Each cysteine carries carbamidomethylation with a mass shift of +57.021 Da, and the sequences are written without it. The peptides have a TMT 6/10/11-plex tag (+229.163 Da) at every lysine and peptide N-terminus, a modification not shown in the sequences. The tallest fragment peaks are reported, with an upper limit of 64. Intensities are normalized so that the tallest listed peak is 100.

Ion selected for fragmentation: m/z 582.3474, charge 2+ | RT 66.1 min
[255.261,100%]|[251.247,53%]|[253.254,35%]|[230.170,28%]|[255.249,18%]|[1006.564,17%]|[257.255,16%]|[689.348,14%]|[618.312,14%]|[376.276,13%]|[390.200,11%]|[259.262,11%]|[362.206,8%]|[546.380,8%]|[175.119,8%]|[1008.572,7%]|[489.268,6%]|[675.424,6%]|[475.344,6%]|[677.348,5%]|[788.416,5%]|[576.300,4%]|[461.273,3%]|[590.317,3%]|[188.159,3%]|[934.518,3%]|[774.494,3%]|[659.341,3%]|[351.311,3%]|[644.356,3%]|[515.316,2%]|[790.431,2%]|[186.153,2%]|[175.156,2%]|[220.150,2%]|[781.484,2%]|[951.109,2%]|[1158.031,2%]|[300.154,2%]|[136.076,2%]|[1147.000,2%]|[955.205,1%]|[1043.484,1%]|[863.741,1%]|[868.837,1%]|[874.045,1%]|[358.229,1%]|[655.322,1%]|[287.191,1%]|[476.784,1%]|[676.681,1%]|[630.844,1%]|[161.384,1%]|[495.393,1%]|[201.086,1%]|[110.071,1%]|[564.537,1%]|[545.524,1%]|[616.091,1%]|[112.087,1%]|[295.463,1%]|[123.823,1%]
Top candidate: AMGEAVK (confidence 80%)
Measured neutral mass: 1162.680 Da
Fragment matches: {"230.170": "cleaved tag", "689.348": "b_5", "618.312": "b_4", "376.276": "y_1", "546.380": "y_3", "489.268": "b_3", "675.424": "y_4", "475.344": "y_2", "788.416": "b_6", "461.273": "a_3", "590.317": "a_4"}

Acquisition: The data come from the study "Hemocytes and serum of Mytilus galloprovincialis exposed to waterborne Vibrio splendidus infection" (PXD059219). Biological source: Mytilus galloprovincialis. The sample: run type: fraction series; material: hemocytes; tmt mix: 5 control and 5 Vibrio splendidus infected pools; fraction: high pH fraction 4. Protein digestion was performed with trypsin. The mass spectrometer used for acquisition was LTQ Orbitrap Elite.